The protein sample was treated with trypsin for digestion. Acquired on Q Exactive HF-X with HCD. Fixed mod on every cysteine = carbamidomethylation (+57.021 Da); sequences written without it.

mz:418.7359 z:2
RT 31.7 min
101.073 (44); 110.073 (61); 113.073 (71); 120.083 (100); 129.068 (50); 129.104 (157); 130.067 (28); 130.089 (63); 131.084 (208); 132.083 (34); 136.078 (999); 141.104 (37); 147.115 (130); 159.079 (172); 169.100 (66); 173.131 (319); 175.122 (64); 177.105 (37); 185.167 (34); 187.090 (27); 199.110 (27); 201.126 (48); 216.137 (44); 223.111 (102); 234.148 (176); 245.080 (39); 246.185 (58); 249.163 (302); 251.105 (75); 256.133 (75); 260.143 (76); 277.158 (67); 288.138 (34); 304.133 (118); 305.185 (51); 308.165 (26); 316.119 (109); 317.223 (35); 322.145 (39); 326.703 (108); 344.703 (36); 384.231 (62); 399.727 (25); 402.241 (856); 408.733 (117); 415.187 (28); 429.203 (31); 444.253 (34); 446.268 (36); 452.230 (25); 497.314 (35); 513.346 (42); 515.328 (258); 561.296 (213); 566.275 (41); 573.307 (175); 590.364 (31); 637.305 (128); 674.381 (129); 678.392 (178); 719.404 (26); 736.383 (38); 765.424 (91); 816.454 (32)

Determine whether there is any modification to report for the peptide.
None to report.

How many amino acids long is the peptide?
8 amino acid residues.

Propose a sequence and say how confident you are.
* ASYLPASK [99%]

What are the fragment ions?
| m/z | ion |
|---|---|
| 147.115 | y_1 |
| 234.148 | y_2 |
| 305.185 | y_3 |
| 402.241 | y_4 |
| 515.328 | y_5 |
| 678.392 | y_6 |
| 765.424 | y_7 |
| 159.079 | b_2 |
| 322.145 | b_3 |
| 129.104 | y_1-H2O |
| 130.089 | y_1-NH3 |
| 216.137 | y_2-H2O |
| 384.231 | y_4-H2O |
| 497.314 | y_5-H2O |
| 249.163 | y_5-H2O^2 |
| 304.133 | b_3-H2O |
| 131.084 | a_2 |
| 141.104 | internal PA-CO |
| 169.100 | internal PA |
| 223.111 | internal SY-CO |
| 251.105 | internal SY |
| 256.133 | internal PAS |
| 277.158 | internal YL |
| 136.078 | imm. Y |

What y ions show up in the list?
y1, y2, y3, y4, y5, y6 and y7.